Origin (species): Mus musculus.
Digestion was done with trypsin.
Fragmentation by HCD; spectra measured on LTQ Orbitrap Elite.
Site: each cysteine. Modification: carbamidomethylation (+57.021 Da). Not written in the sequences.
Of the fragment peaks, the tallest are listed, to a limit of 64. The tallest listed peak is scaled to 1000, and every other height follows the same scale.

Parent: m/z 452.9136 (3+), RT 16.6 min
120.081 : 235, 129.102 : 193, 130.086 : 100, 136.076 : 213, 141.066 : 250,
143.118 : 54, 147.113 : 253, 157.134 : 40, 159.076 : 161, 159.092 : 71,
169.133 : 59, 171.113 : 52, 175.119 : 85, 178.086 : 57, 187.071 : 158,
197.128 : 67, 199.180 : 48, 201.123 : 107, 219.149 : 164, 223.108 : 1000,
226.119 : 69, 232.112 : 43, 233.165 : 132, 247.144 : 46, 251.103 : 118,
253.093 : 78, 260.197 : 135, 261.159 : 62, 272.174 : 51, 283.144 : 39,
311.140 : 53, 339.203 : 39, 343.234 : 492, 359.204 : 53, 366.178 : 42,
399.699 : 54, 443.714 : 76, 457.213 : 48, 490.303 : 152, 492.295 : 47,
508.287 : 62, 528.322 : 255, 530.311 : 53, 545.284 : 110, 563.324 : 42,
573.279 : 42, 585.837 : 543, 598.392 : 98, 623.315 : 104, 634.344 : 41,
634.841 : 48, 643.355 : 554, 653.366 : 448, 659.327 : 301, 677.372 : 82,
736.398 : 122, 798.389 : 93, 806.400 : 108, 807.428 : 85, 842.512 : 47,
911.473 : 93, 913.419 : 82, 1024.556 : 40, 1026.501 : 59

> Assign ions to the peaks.
147.113: y1 +K, 260.197: y2 +I, 598.392: y5 +PQI, 842.512: y7 +PF, 528.322: y9^2 +GR, 585.837: y10^2 +D, 643.355: y11^2 +D, 187.071: b2 +AD, 129.102: y1-H2O, 130.086: y1-NH3, 634.344: y11-H2O^2, 634.841: y11-NH3^2, 159.076: a2, 339.203: internal-PQI, 120.081: immonium F

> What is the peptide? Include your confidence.
- ADDGRPFPQIIK [0.99]

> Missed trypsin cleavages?
No missed cleavages.

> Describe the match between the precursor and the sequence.
Using the theoretical m/z of 452.9139, one obtains an error of -0.6 ppm.

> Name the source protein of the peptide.
Fructose-bisphosphate aldolase (Aldoart2, A6ZI47), residues 88 to 99.

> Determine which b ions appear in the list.
b2.